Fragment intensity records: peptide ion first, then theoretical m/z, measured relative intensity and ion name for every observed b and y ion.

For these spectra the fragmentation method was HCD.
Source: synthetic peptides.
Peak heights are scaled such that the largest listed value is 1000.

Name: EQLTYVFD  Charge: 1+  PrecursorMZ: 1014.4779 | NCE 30
734.372; 119 [b6]
635.304; 203 [b5]
472.240; 288 [b4]
380.182; 51 [y3]
371.193; 475 [b3]
281.113; 373 [y2]
258.108; 1000 [b2]

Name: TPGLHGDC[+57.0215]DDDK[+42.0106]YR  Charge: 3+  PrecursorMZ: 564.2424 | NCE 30
1185.448; 232 [y9]
1128.426; 61 [y8]
1013.399; 134 [y7]
953.378; 12 [b9]
853.369; 293 [y6]
795.336; 1000 [y13++]
746.810; 793 [y12++]
738.342; 463 [y5]
718.299; 73 [y11++]
678.321; 37 [b7]
661.757; 451 [y10++]
623.315; 463 [y4]
593.227; 12 [y9++]
534.706; 85 [b10++]
508.288; 317 [y3]
507.203; 73 [y7++]
506.272; 37 [b5]
477.193; 98 [b9++]
419.679; 24 [b8++]
369.674; 24 [y5++]
339.664; 49 [b7++]
338.182; 305 [y2]
312.161; 24 [y4++]
254.648; 49 [y3++]
199.108; 110 [b2]
175.119; 122 [y1]

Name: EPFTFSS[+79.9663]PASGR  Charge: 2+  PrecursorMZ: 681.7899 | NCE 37
989.409; 50 [y9]
888.361; 70 [y8]
741.293; 100 [y7]
487.262; 1000 [y5]
390.210; 40 [y4]
319.172; 180 [y3]
232.140; 100 [y2]
227.103; 60 [b2]
175.119; 250 [y1]